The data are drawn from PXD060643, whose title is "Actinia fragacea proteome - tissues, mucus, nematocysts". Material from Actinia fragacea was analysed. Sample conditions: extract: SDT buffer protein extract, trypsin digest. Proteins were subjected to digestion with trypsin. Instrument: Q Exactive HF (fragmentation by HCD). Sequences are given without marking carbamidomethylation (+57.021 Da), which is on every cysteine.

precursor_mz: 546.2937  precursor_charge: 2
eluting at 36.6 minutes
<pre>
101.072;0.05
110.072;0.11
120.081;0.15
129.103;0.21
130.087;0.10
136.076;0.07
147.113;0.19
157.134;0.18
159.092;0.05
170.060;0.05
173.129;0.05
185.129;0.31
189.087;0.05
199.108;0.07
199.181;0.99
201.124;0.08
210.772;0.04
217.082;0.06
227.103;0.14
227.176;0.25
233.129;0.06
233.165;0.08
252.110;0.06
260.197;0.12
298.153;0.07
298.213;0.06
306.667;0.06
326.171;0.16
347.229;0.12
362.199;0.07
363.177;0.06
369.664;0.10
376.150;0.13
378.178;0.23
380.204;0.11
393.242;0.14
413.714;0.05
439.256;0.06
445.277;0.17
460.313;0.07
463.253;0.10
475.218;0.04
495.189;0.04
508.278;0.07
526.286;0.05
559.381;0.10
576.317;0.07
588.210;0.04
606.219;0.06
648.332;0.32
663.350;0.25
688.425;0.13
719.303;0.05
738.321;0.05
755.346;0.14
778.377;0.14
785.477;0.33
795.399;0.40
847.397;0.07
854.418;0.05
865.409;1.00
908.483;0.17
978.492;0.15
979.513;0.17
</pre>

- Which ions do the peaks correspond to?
  y(1)+ 147.113, y(2)+ 260.197, y(4)+ 445.277, y(5)+ 576.317, y(6)+ 663.350, y(7)+ 778.377, y(8)+ 865.409, y(9)+ 978.492, b(2)+ 227.176, y(1)-H2O+ 129.103, y(1)-NH3+ 130.087, y(8)-H2O+ 847.397, a(2)+ 199.181, imm. Q 101.072

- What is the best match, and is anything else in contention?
  LLSDSMGQLK (very strong, 99%)
Probable second peptide in the scan: KNHPYDVPEVISLK (3+, m/z 546.97): y(3)+ 347.229, b(3)+ 380.204, y(4)+ 460.313, y(5)+ 559.381, y(6)+ 688.425, b(6)+ 755.346, y(7)+ 785.477, b(7)+ 854.418